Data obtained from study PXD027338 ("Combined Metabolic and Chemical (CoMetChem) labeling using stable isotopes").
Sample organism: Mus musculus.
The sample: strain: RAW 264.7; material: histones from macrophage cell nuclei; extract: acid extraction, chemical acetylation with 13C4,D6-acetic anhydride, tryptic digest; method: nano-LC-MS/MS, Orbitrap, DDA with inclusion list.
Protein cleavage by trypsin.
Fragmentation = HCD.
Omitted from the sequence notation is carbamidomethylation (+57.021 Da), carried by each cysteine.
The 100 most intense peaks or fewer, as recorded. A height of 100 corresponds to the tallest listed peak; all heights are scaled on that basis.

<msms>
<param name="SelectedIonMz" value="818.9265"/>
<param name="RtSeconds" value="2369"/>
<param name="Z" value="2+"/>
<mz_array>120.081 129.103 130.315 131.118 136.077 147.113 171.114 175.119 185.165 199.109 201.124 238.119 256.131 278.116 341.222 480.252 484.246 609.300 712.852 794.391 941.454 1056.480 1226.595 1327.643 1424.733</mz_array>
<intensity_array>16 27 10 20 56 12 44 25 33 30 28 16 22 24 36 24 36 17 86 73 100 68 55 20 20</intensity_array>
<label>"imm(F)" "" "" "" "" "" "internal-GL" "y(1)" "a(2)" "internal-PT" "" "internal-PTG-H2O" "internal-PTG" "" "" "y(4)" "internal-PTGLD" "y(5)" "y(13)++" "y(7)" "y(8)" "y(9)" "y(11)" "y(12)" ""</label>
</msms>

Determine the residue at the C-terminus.
Residue: arginine (R).

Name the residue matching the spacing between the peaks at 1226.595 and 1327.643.
Between the peaks lies a gap of 101.048, matching threonine (T), for which the residue mass is 101.048.

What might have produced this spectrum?
LVPTGLDFGQEGFTR
Estimated probability: 99%

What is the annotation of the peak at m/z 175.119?
The ion at m/z 175.119 is y(1), corresponding to the last residue (R), charge 1+.

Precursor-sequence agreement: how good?
Since the calculated m/z is 818.9201, the error works out to +7.8 ppm.

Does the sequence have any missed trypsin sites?
No site was missed.